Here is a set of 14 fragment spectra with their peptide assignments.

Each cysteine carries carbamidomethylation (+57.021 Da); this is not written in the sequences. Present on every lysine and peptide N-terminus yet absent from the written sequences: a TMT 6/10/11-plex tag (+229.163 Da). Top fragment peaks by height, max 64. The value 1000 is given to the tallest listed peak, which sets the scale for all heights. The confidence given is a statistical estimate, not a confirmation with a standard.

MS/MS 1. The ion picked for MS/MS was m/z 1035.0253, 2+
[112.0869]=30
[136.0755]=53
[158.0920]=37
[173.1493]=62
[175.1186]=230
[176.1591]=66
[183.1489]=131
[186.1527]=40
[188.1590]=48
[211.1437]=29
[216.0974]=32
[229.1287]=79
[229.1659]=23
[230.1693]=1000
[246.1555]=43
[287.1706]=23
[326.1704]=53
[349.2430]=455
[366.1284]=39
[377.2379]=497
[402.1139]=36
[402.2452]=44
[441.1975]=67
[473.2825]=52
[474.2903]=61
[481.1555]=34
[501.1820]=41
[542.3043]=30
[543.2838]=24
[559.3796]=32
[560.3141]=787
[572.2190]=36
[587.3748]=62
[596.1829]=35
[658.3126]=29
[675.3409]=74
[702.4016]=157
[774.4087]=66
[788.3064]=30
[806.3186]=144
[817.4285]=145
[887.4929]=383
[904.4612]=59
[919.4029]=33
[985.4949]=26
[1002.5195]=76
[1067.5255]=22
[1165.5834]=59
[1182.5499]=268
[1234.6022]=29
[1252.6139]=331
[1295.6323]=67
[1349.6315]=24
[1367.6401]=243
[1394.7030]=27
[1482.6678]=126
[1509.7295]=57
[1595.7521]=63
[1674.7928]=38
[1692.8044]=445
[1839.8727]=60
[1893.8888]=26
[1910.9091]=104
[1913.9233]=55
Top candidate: FPIDDSYDIVDSAGVAR
Match probability: 99%
Explained peaks:
imm R-17	112.0869
imm Y	136.0755
y1-17	158.0920
y1	175.1186
internal PI-28	183.1489
internal PI	211.1437
internal SAG	216.0974
y2-17	229.1287
intact tag	230.1693
y2	246.1555
internal PID	326.1704
a1	349.2430
internal DSY	366.1284
b1	377.2379
y4	402.2452
internal PIDD	441.1975
y5	473.2825
b2	474.2903
internal DDSY	481.1555
y6-18	542.3043
y6-17	543.2838
a3	559.3796
y6	560.3141
b3	587.3748
y7-17	658.3126
y7	675.3409
b4	702.4016
y8	774.4087
b5	817.4285
y9	887.4929
b6	904.4612
y10-17	985.4949
y10	1002.5195
b7	1067.5255
y11	1165.5834
b8	1182.5499
y12-18	1234.6022
y12	1252.6139
b9	1295.6323
y13-18	1349.6315
y13	1367.6401
b10	1394.7030
y14	1482.6678
b11	1509.7295
y15	1595.7521
y16-18	1674.7928
y16	1692.8044

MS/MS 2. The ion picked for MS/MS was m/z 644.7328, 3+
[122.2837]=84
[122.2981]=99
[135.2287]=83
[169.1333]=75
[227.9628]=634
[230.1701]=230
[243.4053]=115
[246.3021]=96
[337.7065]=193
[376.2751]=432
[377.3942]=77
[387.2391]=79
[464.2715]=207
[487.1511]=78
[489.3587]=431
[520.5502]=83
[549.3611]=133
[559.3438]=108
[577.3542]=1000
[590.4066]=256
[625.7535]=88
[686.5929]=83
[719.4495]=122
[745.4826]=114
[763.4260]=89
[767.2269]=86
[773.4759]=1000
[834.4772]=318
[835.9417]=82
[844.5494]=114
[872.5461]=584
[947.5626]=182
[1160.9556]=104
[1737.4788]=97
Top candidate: FSIPVVLLDETLK
Match probability: 99%
Explained peaks:
intact tag	230.1701
y1	376.2751
b2	464.2715
y2	489.3587
a3	549.3611
b3-18	559.3438
b3	577.3542
y3	590.4066
y4	719.4495
a5	745.4826
b5	773.4759
y5	834.4772
a6	844.5494
b6	872.5461
y6	947.5626

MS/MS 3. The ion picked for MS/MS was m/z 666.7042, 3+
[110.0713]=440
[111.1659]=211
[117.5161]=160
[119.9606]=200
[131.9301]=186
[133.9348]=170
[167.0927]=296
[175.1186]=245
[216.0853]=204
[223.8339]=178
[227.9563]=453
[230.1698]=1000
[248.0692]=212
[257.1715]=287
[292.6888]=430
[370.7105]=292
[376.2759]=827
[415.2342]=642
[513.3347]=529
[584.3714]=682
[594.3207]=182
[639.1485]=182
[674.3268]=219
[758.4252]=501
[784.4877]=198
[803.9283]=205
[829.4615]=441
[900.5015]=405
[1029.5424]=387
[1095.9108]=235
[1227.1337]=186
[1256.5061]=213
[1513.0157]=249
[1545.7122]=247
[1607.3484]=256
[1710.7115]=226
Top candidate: LEASQAAENATVAHK
Match probability: 99%
Explained peaks:
imm H	110.0713
intact tag	230.1698
y2^2	257.1715
y3^2	292.6888
y1	376.2759
y2	513.3347
y3	584.3714
b5	758.4252
y5	784.4877
b6	829.4615
b7	900.5015
b8	1029.5424

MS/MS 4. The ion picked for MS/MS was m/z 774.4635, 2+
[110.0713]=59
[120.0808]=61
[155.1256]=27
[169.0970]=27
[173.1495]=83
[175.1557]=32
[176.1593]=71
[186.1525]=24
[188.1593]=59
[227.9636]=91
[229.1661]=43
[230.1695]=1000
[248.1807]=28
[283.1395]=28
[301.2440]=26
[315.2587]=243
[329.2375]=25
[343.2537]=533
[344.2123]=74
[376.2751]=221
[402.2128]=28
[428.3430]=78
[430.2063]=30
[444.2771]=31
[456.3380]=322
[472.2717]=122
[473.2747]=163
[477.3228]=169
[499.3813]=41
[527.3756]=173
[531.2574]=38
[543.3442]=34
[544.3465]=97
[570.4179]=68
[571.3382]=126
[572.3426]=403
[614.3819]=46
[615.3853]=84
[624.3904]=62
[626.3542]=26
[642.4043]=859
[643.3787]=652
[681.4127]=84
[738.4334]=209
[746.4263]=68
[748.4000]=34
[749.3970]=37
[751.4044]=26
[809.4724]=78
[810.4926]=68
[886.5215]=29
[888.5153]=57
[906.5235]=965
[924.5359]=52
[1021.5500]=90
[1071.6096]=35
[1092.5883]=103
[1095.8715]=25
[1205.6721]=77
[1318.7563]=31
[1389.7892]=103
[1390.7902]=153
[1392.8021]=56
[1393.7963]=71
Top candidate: LLADPAGGFTK
Match probability: 99%
Explained peaks:
imm F	120.0808
internal PA	169.0970
intact tag	230.1695
internal PAGG	283.1395
a1	315.2587
b1	343.2537
y1	376.2751
a2	428.3430
internal PAGGF	430.2063
b2	456.3380
y2	477.3228
a3	499.3813
b3	527.3756
internal PAGGFT	531.2574
y3	624.3904
b4	642.4043
y4	681.4127
y5	738.4334
y6	809.4724
b6	810.4926
y7-18	888.5153
y7	906.5235
b8	924.5359
y8	1021.5500
b9	1071.6096
y9	1092.5883
y10	1205.6721

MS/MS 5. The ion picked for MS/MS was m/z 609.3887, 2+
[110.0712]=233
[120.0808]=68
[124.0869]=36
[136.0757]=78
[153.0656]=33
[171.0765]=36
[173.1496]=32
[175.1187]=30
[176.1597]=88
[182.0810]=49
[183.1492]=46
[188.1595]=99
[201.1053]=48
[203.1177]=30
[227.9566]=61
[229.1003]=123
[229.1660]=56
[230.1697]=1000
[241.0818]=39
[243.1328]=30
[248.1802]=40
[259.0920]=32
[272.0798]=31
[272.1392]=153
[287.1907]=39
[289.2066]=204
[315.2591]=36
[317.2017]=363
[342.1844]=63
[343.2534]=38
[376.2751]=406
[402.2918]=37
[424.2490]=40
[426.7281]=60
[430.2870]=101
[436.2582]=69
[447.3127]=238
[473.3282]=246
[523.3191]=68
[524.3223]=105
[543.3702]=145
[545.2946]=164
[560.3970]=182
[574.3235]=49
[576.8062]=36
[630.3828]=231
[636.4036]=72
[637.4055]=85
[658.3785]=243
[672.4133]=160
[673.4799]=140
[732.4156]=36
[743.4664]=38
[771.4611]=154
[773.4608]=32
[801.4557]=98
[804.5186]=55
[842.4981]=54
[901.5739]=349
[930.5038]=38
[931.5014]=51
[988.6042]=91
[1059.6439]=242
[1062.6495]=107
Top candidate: SPMLLAK
Match probability: 99%
Explained peaks:
intact tag	230.1697
a1	289.2066
b1	317.2017
internal PML	342.1844
y1	376.2751
y2-17	430.2870
y2	447.3127
y3-17	543.3702
b3	545.2946
y3	560.3970
a4	630.3828
b4	658.3785
y4	673.4799
a5	743.4664
b5	771.4611
y5	804.5186
b6	842.4981
y6	901.5739

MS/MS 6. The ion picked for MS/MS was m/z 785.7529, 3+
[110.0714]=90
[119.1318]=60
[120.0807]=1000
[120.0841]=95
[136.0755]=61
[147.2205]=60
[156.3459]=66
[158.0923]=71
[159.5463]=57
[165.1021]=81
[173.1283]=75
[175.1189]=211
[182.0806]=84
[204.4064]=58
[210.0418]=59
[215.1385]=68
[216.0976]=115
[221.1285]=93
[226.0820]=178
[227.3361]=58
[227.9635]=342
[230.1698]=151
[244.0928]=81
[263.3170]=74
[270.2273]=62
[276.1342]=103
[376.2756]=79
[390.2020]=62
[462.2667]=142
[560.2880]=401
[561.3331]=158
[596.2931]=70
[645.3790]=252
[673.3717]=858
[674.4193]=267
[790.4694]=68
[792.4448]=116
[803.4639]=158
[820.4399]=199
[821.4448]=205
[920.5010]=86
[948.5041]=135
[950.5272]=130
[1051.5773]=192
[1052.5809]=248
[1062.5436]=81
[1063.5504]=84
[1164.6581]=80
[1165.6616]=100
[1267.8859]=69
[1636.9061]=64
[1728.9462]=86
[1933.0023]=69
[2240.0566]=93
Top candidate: GESGLFQNELTFEIVSSLR
Match probability: 99%
Explained peaks:
imm F	120.0807
y1-17	158.0923
y1	175.1189
internal LT	215.1385
internal NE-28	216.0976
internal NE-18	226.0820
intact tag	230.1698
internal NE	244.0928
internal FQ	276.1342
internal FEI	390.2020
y4	462.2667
b4	560.2880
y5	561.3331
a5	645.3790
b5	673.3717
y6	674.4193
a6	792.4448
y7	803.4639
b6	820.4399
b6 M+1	821.4448
a7	920.5010
b7	948.5041
y8	950.5272
y9	1051.5773
y9 M+1	1052.5809
b8	1062.5436
b8 M+1	1063.5504
y10	1164.6581
y10 M+1	1165.6616

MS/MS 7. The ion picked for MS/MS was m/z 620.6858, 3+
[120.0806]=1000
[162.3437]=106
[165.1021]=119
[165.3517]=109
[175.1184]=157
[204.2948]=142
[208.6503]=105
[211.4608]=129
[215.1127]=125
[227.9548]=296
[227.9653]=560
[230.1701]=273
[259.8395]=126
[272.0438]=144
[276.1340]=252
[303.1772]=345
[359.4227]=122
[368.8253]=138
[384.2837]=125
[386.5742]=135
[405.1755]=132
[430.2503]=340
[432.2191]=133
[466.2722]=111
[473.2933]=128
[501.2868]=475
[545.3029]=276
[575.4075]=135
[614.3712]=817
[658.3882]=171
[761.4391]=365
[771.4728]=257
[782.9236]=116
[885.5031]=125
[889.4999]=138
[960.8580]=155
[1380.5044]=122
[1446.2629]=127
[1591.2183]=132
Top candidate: AEAIFQEALILEAGR
Match probability: 99%
Explained peaks:
imm F	120.0806
y1	175.1184
y2-17	215.1127
intact tag	230.1701
internal FQ	276.1340
y3	303.1772
internal FQE	405.1755
b2	430.2503
y4	432.2191
a3	473.2933
b3	501.2868
y5	545.3029
b4	614.3712
y6	658.3882
b5	761.4391
y7	771.4728
b6	889.4999

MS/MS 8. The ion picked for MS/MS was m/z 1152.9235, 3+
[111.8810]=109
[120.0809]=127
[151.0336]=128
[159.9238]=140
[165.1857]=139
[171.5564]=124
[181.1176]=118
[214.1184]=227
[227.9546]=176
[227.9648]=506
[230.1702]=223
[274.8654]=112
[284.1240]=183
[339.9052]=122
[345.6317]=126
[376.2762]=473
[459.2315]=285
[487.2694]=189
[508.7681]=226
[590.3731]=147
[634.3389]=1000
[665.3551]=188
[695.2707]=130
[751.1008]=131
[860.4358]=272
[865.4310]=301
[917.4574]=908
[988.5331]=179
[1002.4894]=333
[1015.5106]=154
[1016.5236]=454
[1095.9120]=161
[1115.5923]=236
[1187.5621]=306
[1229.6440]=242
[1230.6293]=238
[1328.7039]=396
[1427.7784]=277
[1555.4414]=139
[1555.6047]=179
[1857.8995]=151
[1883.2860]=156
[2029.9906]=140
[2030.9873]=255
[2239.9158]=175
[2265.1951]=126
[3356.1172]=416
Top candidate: EAGFPEGVVNVVPGFGTAGAALANHCDVDK
Match probability: 90%
Explained peaks:
imm F	120.0809
internal VN	214.1184
intact tag	230.1702
internal PEG	284.1240
y1	376.2762
b3	487.2694
y3	590.3731
b4	634.3389
b6	860.4358
y5	865.4310
b7	917.4574
a8	988.5331
y6	1002.4894
y18^2	1015.5106
b8	1016.5236
b9	1115.5923
y8	1187.5621
b10	1229.6440
b11	1328.7039
b12	1427.7784
y16-18	1857.8995
y18	2029.9906
y18 M+1	2030.9873

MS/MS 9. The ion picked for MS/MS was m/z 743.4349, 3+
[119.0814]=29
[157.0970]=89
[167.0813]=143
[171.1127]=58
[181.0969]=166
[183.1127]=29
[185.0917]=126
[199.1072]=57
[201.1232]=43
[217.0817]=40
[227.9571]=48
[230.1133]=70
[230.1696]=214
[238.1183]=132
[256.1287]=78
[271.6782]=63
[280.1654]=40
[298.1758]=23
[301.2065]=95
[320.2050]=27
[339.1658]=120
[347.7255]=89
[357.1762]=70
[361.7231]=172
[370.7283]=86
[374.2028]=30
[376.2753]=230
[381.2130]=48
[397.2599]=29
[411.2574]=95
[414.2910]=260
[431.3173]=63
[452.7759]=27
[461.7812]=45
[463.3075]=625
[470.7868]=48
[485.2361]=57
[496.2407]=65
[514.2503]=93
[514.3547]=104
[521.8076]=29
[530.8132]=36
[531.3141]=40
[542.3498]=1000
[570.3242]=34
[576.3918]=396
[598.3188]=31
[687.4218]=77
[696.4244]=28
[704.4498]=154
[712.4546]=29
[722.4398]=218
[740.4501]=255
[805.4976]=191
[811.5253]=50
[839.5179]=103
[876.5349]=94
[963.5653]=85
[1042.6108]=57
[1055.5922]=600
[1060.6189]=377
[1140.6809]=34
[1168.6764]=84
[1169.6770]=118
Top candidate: ALQPTVTDIPSATQLSK
Match probability: 99%
Explained peaks:
internal PS-28	157.0970
internal PS-18	167.0813
internal PT-28	171.1127
internal PT-18	181.0969
internal TV-18	183.1127
internal PS	185.0917
internal PT	199.1072
internal TV	201.1232
internal TD	217.0817
internal TQ	230.1133
intact tag	230.1696
internal PSA-18	238.1183
internal PSA	256.1287
internal PTV-18	280.1654
internal PTV	298.1758
b1	301.2065
internal PSAT	357.1762
y1	376.2753
b2	414.2910
y2	463.3075
internal PSATQ	485.2361
internal PTVTD	514.2503
a3	514.3547
y8-18^2	521.8076
y8^2	530.8132
y8^2 M+1	531.3141
b3	542.3498
y3	576.3918
internal PSATQL	598.3188
y4-17	687.4218
y4	704.4498
a5	712.4546
b5-18	722.4398
b5	740.4501
y5	805.4976
a6	811.5253
b6	839.5179
y6	876.5349
y7	963.5653
y8-18	1042.6108
b8	1055.5922
y8	1060.6189
a9	1140.6809
b9	1168.6764
b9 M+1	1169.6770

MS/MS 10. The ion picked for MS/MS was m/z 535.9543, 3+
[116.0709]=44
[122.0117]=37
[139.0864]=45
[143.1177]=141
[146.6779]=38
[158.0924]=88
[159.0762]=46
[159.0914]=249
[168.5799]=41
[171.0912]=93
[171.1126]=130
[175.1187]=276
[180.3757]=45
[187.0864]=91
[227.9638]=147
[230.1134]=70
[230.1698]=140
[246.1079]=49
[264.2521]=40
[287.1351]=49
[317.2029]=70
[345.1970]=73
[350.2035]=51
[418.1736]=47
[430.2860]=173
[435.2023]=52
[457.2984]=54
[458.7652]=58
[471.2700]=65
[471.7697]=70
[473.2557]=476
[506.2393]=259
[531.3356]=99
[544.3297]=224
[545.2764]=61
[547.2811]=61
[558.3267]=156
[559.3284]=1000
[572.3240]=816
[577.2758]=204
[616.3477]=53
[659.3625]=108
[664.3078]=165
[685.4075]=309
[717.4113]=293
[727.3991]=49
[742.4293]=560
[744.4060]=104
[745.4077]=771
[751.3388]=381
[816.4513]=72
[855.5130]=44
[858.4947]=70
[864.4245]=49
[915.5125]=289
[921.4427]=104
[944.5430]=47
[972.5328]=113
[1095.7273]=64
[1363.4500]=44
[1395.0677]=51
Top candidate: DAGVLGLSSAAMER
Match probability: 99%
Explained peaks:
internal LG-28	143.1177
y1-17	158.0924
internal SA	159.0762
internal LG	171.1126
y1	175.1187
internal SAA	230.1134
intact tag	230.1698
internal SSA	246.1079
y2-17	287.1351
a1	317.2029
b1	345.1970
y3-17	418.1736
y3	435.2023
b3	473.2557
y4	506.2393
a4	544.3297
b4	572.3240
y5	577.2758
y6	664.3078
b5	685.4075
b6	742.4293
y7	751.3388
b7	855.5130
y8	864.4245
y9	921.4427

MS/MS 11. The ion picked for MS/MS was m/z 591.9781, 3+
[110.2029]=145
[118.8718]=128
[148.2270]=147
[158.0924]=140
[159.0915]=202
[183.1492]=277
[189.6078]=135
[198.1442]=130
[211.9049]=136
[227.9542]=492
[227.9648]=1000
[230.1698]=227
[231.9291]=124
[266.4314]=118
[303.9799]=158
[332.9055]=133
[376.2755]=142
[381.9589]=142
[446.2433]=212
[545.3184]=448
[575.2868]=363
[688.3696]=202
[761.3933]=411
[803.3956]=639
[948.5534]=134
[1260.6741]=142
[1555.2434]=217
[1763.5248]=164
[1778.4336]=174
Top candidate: DTELDPLTDWLAR
Match probability: 99%
Explained peaks:
y1-17	158.0924
imm W	159.0915
intact tag	230.1698
b2	446.2433
y4	545.3184
b3	575.2868
b4	688.3696
y6	761.3933
b5	803.3956

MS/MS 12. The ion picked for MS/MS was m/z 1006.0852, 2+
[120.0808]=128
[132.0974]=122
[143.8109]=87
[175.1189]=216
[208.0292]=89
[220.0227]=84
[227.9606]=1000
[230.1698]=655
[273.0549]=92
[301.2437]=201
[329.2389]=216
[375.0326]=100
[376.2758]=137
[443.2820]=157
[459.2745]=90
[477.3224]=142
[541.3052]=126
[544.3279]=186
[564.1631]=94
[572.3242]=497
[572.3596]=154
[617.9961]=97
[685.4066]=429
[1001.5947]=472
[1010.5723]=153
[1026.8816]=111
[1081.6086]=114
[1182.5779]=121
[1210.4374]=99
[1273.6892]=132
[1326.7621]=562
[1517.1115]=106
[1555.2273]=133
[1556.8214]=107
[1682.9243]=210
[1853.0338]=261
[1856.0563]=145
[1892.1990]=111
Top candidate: VNELPLDALTLSEVLR
Match probability: 90%
Explained peaks:
y1	175.1189
intact tag	230.1698
a1	301.2437
b1	329.2389
b2	443.2820
a3	544.3279
b3	572.3242
b4	685.4066
y9	1001.5947
b7	1010.5723
b8	1081.6086
y12	1326.7621
y15	1682.9243

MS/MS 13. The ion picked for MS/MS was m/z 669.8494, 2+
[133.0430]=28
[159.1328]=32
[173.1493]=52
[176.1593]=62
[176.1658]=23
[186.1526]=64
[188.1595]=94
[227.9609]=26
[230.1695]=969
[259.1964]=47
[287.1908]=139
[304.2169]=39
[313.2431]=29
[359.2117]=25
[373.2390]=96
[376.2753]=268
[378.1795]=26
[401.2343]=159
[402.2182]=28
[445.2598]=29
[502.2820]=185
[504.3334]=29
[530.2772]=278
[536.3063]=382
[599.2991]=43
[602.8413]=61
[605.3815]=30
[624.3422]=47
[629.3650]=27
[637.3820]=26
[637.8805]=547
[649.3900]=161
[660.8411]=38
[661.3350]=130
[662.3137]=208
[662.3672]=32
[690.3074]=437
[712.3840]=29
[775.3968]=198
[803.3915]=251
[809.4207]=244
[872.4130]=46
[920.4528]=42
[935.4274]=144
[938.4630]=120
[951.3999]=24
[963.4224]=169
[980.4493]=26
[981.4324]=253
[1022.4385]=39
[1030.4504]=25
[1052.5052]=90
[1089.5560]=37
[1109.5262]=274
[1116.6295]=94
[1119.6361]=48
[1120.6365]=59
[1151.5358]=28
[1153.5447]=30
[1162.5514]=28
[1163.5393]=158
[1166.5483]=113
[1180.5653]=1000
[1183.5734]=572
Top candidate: GNECLCK
Match probability: 99%
Explained peaks:
imm C(cam)	133.0430
intact tag	230.1695
a1	259.1964
b1	287.1908
a2	373.2390
y1	376.2753
b2	401.2343
a3	502.2820
b3	530.2772
y2	536.3063
y3	649.3900
precursor-18^2	660.8411
precursor-17^2	661.3350
a4	662.3137
b4	690.3074
a5	775.3968
b5	803.3915
y4	809.4207
y5-18	920.4528
a6	935.4274
y5	938.4630
b6	963.4224
y6	1052.5052

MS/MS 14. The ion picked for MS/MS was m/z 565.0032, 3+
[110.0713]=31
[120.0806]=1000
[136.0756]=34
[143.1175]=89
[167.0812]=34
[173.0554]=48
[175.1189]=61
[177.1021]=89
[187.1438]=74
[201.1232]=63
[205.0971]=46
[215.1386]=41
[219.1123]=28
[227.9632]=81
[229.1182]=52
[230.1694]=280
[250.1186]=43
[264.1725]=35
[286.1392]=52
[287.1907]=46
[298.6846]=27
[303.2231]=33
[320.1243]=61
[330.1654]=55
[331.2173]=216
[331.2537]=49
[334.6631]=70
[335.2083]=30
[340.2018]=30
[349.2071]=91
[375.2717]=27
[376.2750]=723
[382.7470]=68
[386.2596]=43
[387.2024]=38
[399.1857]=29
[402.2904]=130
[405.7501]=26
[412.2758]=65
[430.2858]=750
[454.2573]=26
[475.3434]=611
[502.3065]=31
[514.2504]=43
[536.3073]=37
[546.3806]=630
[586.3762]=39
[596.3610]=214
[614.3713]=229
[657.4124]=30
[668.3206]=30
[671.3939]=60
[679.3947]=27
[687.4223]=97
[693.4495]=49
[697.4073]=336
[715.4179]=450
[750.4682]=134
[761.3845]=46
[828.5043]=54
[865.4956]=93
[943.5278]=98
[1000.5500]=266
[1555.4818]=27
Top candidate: TVPSTLDGFAVK
Match probability: 99%
Explained peaks:
imm F	120.0806
internal DG	173.0554
internal GF-28	177.1021
internal TL-28	187.1438
internal LD-28	201.1232
internal GF	205.0971
internal TL	215.1386
internal FA	219.1123
internal LD	229.1182
intact tag	230.1694
internal PST	286.1392
a1	303.2231
internal DGF	320.1243
internal TLD	330.1654
b1	331.2173
y1	376.2750
a2	402.2904
b2-18	412.2758
b2	430.2858
y2	475.3434
internal PSTLD	514.2504
y3	546.3806
a4	586.3762
b4-18	596.3610
b4	614.3713
a5	687.4223
y4	693.4495
b5-18	697.4073
b5	715.4179
y5	750.4682
b6	828.5043
y6	865.4956
b7	943.5278
b8	1000.5500

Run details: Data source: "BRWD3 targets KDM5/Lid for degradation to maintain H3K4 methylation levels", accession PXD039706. Biological source: Drosophila melanogaster. The digest was prepared with trypsin. Fragmentation was carried out by HCD, with Orbitrap Fusion as the instrument.